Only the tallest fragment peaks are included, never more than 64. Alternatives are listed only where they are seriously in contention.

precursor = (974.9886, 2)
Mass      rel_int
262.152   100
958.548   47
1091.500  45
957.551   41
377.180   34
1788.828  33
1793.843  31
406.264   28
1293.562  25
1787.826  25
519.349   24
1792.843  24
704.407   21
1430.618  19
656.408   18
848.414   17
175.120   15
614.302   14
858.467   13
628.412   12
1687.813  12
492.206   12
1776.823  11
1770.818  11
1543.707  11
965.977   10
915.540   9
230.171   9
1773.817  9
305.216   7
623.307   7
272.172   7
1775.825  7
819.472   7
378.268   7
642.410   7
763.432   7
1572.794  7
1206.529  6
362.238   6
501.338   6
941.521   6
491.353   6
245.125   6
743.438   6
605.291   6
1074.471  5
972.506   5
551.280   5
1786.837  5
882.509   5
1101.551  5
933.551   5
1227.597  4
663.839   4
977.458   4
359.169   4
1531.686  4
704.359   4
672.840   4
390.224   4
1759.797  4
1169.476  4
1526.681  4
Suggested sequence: (+304.21)-TLHSDNEGSVIDDSR, high
Modifications: a TMTpro tag on the N-terminus | Elemental formula: C73[13C]7H130N22[15N]2O32 | Calculated mass: 1947.9459 Da | Precursor error: +8.6 ppm | Matched intensity: 60% | Bond coverage: 13 of 14 | Organism: Mus musculus | Measured neutral mass: 1947.963 Da
Fragment annotation: y1 175.120, y2-NH3 245.125, y2 262.152, tag ion 305.216, y3-H2O 359.169, y3 377.180, a1 378.268, b1 406.264, a2 491.353, y4 492.206, b2-H2O 501.338, b2 519.349, b7(2+) 551.280, y5 605.291, b9-H2O(2+) 614.302, b9(2+) 623.307, a3 628.412, b3 656.408, b10-H2O(2+) 663.839, b10(2+) 672.840, y6 704.359, b4 743.438, y8 848.414, b5 858.467, parent-H2O(2+) 965.977, b6 972.506, y9 977.458, y10-NH3 1074.471, y10 1091.500, b7 1101.551, y11 1206.529, b9-H2O 1227.597, y12 1293.562, y13 1430.618, y14-NH3 1526.681, y14 1543.707, b12 1572.794, b13 1687.813

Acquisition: Species of origin: Mus musculus. The study examines how protein solubility in mouse cerebellum changes with age, profiling soluble and insoluble (insolubilome) tissue fractions. Samples were pooled in one 18-plex TMT set, and each run is one basic pH reverse phase fraction of that pooled mix. Conditions of this sample: run type: fraction series; material: cerebellum; fraction: 30. Peptides were produced with trypsin as the protease. MS/MS on Orbitrap Exploris 480, fragmentation by HCD.